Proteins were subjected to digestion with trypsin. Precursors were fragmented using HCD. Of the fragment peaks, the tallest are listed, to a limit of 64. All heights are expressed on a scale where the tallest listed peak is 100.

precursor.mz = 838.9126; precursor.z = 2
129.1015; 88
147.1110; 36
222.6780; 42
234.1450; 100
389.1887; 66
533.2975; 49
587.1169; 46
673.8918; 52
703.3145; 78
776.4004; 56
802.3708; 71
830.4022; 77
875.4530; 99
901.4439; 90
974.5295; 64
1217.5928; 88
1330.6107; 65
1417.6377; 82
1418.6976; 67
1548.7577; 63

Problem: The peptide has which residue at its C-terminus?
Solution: Lysine, K.

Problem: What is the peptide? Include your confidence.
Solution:
  KMEAQDVVQDDALSK: confident, 99%

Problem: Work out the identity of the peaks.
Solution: y1-H2O at 129.10, y1 at 147.11, y2 at 234.15, b3 at 389.19, y5 at 533.30, b6 at 703.31, b7 at 802.37, parent-NH3 2+ at 830.40, y8 at 875.45, b8 at 901.44, y9 at 974.53, y11 at 1217.59, b12 at 1330.61, y14 at 1548.76